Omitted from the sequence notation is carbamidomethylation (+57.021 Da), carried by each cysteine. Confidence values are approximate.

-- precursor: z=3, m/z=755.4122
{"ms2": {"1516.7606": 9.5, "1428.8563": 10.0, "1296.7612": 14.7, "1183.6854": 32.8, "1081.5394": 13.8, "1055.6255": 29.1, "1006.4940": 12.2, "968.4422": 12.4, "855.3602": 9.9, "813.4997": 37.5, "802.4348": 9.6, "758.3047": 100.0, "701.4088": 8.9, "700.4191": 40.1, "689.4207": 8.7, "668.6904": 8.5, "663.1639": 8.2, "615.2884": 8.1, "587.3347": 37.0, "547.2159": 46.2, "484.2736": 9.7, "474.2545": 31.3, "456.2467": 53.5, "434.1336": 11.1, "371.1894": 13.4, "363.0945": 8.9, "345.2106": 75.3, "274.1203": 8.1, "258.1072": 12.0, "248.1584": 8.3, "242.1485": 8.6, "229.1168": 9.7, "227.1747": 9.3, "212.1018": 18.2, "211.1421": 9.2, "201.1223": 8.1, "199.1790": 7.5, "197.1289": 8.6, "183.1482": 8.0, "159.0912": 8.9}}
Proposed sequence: LCSDAPNPLIQEILLLEPTK, near certain, 99%
Modified residues: only the fixed ones
Chemical formula: C101H170N24O32S
Error: +0.6 ppm
Cleavages seen: 13 of 19
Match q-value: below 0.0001
Species: Mytilus edulis
Precursor neutral mass: 2263.215 Da
Residues the ladder does not order: L1-C2, S3-A5, P6-N7, E12-I13, T19-K20
Fragment assignments:
y2 +TK: 248.1584
y3 +P: 345.2106
y4 +E: 474.2545
y5 +L: 587.3347
y6 +L: 700.4191
y7 +L: 813.4997
y9 +EI: 1055.6255
y10 +Q: 1183.6854
y11 +I: 1296.7612
b2 +LC: 274.1203
b5 +SDA: 547.2159
b7 +PN: 758.3047
b8 +P: 855.3602
b9 +L: 968.4422
y4-H2O: 456.2467
y4-NH3++: 229.1168
int PL-CO: 183.1482
int LI-CO: 199.1790
int PL: 211.1421
int PN: 212.1018
int LI: 227.1747
int IQ: 242.1485
int QE: 258.1072
int CSD: 363.0945
int IQE: 371.1894
int CSDA: 434.1336
int LIQE: 484.2736

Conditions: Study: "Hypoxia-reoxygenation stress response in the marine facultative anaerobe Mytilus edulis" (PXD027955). Sampled organism(s): Mytilus edulis. Conditions of this sample: material: digestive gland mitochondria; extract: phosphoprotein enrichment; treatment: normoxic control. The digestion used trypsin. The experiment used Q Exactive as its mass spectrometer.